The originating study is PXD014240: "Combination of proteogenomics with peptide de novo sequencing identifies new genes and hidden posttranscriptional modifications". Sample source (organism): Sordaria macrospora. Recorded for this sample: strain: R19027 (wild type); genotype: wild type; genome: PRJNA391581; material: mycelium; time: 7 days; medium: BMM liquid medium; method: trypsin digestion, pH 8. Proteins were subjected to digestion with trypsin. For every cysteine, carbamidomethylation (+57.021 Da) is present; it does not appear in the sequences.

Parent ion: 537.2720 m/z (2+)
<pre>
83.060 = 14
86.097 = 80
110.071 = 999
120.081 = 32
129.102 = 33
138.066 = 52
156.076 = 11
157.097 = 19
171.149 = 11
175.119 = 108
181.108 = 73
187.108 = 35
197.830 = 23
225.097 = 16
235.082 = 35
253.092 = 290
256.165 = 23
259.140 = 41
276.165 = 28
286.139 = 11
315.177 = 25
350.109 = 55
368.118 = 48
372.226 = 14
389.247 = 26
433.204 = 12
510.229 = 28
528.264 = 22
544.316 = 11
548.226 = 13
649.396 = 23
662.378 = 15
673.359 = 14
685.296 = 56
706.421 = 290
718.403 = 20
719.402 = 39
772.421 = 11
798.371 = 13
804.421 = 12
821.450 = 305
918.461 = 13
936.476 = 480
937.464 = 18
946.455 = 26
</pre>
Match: HDDGLFITR - almost certain
Modifications: none; Elemental formula: C47H72N14O15; Mass error: -0.7 ppm; Intensity explained: 85%; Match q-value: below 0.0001; Source protein: Histidine kinase group protein (SMACR_00215, A0A8S9A4P1); Order taken from the database: L5-F6
Matched peaks: 86.097 is imm. L/I; 110.071 is imm. H; 120.081 is imm. F; 175.119 is y1; 225.097 is a2; 235.082 is b2-H2O; 253.092 is b2; 259.140 is y2-NH3; 276.165 is y2; 286.139 is int(DGL); 350.109 is b3-H2O; 368.118 is b3; 372.226 is y3-NH3; 389.247 is y3; 433.204 is int(DGLF); 528.264 is precursor-H2O++; 649.396 is y5; 685.296 is b6; 706.421 is y6; 798.371 is b7; 804.421 is y7-NH3; 821.450 is y7; 918.461 is y8-H2O; 936.476 is y8